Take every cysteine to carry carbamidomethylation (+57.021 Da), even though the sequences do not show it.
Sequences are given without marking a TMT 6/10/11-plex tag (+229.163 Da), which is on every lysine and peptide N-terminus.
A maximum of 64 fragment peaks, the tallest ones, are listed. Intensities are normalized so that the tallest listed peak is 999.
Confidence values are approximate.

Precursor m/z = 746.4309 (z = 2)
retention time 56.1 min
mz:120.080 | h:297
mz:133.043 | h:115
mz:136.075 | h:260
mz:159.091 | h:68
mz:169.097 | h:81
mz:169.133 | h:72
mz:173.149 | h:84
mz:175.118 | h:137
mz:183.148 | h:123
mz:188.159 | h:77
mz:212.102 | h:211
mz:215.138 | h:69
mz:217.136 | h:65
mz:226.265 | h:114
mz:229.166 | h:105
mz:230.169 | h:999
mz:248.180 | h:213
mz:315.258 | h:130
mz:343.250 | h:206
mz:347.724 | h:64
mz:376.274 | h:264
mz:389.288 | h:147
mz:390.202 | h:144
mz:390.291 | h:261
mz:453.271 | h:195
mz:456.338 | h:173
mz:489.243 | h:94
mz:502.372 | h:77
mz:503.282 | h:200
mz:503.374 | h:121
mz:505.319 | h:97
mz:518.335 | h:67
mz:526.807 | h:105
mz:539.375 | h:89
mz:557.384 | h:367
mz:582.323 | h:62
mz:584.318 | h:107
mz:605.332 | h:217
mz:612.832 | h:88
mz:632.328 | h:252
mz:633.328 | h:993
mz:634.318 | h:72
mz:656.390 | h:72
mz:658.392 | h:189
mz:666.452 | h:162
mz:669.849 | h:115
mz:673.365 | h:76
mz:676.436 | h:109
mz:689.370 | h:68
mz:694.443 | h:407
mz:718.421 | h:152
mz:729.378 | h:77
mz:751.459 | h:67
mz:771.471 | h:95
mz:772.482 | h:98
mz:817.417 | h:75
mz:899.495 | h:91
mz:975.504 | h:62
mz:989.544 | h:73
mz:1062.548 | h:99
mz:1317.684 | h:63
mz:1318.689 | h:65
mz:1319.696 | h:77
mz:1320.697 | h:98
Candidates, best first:
* ICWQWLK: good, 90%
Chemical formula: C66[13C]8H112N14[15N]2O14S
Monoisotopic mass: 1490.8474 Da
Error: -0.1 ppm
Backbone bonds with an ion: 4 of 6
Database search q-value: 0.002
Taxon: Homo sapiens
Neutral mass: 1490.847 Da
Order taken from the database: W3-Q4, W5-L6
Annotated peaks:
mz:120.080 | h:297 | ion:unknown
mz:133.043 | h:115 | ion:C(cam) immonium
mz:136.075 | h:260 | ion:unknown
mz:159.091 | h:68 | ion:W immonium
mz:169.097 | h:81 | ion:unknown
mz:169.133 | h:72 | ion:unknown
mz:173.149 | h:84 | ion:unknown
mz:175.118 | h:137 | ion:unknown
mz:183.148 | h:123 | ion:unknown
mz:188.159 | h:77 | ion:unknown
mz:212.102 | h:211 | ion:unknown
mz:215.138 | h:69 | ion:unknown
mz:217.136 | h:65 | ion:unknown
mz:226.265 | h:114 | ion:unknown
mz:229.166 | h:105 | ion:unknown
mz:230.169 | h:999 | ion:cleaved tag
mz:248.180 | h:213 | ion:unknown
mz:315.258 | h:130 | ion:a1
mz:343.250 | h:206 | ion:b1
mz:347.724 | h:64 | ion:unknown
mz:376.274 | h:264 | ion:y1
mz:389.288 | h:147 | ion:unknown
mz:390.202 | h:144 | ion:unknown
mz:390.291 | h:261 | ion:unknown
mz:453.271 | h:195 | ion:unknown
mz:456.338 | h:173 | ion:unknown
mz:489.243 | h:94 | ion:unknown
mz:502.372 | h:77 | ion:unknown
mz:503.282 | h:200 | ion:b2
mz:503.374 | h:121 | ion:unknown
mz:505.319 | h:97 | ion:unknown
mz:518.335 | h:67 | ion:unknown
mz:526.807 | h:105 | ion:unknown
mz:539.375 | h:89 | ion:unknown
mz:557.384 | h:367 | ion:unknown
mz:582.323 | h:62 | ion:unknown
mz:584.318 | h:107 | ion:unknown
mz:605.332 | h:217 | ion:unknown
mz:612.832 | h:88 | ion:unknown
mz:632.328 | h:252 | ion:unknown
mz:633.328 | h:993 | ion:unknown
mz:634.318 | h:72 | ion:unknown
mz:656.390 | h:72 | ion:unknown
mz:658.392 | h:189 | ion:unknown
mz:666.452 | h:162 | ion:unknown
mz:669.849 | h:115 | ion:unknown
mz:673.365 | h:76 | ion:unknown
mz:676.436 | h:109 | ion:unknown
mz:689.370 | h:68 | ion:unknown
mz:694.443 | h:407 | ion:unknown
mz:718.421 | h:152 | ion:unknown
mz:729.378 | h:77 | ion:unknown
mz:751.459 | h:67 | ion:unknown
mz:771.471 | h:95 | ion:unknown
mz:772.482 | h:98 | ion:unknown
mz:817.417 | h:75 | ion:b4
mz:899.495 | h:91 | ion:unknown
mz:975.504 | h:62 | ion:unknown
mz:989.544 | h:73 | ion:unknown
mz:1062.548 | h:99 | ion:unknown
mz:1317.684 | h:63 | ion:unknown
mz:1318.689 | h:65 | ion:unknown
mz:1319.696 | h:77 | ion:unknown
mz:1320.697 | h:98 | ion:unknown

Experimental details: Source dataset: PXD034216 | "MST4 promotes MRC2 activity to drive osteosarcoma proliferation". Taxon: Homo sapiens. The sample: strain: SaOS-2; material: osteosarcoma cells; tmt mix: MST4 overexpression and empty vector control, three replicates each. Proteolysis: trypsin. Measured on Orbitrap Fusion (HCD).